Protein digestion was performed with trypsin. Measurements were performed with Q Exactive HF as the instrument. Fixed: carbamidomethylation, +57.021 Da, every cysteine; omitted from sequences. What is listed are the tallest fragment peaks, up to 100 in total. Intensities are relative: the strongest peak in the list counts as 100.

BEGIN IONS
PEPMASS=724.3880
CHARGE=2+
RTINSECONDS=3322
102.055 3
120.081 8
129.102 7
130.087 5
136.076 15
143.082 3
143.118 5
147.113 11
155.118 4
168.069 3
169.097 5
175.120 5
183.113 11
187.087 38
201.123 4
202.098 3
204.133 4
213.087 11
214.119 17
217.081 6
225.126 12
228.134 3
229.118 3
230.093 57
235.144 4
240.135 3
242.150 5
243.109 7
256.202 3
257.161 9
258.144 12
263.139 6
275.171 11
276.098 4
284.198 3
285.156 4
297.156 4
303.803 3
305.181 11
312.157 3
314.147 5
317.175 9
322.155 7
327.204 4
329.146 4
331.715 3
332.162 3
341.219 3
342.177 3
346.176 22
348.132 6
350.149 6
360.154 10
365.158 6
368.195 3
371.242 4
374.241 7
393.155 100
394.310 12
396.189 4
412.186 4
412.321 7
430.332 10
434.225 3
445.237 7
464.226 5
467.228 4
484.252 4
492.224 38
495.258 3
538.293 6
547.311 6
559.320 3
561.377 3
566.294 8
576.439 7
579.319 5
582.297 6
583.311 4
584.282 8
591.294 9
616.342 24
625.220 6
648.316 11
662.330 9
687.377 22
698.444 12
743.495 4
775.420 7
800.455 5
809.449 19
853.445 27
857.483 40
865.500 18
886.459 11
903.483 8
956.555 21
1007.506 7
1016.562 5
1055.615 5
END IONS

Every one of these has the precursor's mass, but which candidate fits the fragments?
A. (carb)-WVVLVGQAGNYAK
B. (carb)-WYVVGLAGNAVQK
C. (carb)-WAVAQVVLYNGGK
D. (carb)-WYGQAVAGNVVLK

The answer is B.

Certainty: highly likely
Fragment ions: 129.102 (y1-H2O) | 130.087 (y1-NH3) | 136.076 (imm. Y) | 147.113 (y1) | 202.098 (a1) | 228.134 (internal-VQ) | 230.093 (b1) | 235.144 (internal-YV-CO) | 242.150 (internal-GLA) | 243.109 (internal-AGN) | 257.161 (y2-H2O) | 258.144 (y2-NH3) | 263.139 (internal-YV) | 275.171 (y2) | 285.156 (internal-NAV) | 314.147 (internal-AGNA) | 341.219 (internal-VGLA) | 342.177 (internal-GNAV) | 365.158 (a2) | 374.241 (y3) | 393.155 (b2) | 464.226 (a3) | 492.224 (b3) | 559.320 (y5) | 591.294 (b4) | 616.342 (y6) | 648.316 (b5) | 687.377 (y7) | 800.455 (y8) | 857.483 (y9) | 956.555 (y10) | 1055.615 (y11)